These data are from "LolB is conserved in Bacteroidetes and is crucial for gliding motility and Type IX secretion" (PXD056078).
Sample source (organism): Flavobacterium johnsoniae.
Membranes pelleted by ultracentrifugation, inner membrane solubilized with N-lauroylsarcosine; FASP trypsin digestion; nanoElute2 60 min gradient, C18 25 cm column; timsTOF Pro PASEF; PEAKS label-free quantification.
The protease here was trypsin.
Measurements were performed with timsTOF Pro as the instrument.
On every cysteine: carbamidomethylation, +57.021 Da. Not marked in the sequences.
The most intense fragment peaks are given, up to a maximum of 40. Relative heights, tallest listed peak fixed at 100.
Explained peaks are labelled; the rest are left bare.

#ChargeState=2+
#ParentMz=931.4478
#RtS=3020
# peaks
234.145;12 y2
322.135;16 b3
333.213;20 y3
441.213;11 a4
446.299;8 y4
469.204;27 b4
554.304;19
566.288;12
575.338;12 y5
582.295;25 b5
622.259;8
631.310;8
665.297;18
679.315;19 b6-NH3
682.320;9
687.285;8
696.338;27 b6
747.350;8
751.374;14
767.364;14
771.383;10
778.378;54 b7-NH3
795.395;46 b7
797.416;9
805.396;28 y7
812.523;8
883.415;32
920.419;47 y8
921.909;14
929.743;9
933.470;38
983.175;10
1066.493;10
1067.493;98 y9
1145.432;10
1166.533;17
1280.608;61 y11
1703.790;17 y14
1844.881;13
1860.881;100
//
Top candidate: GTYFINVFDN[+0.9840]DELVSK (0.95)
Calculated mass: 1860.8782 Da | Error: +1.5 ppm | Matched intensity: 57% | Bond coverage: 12 of 15 | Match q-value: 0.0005 | Order taken from the database: G1-T2, N10-D11, S15-K16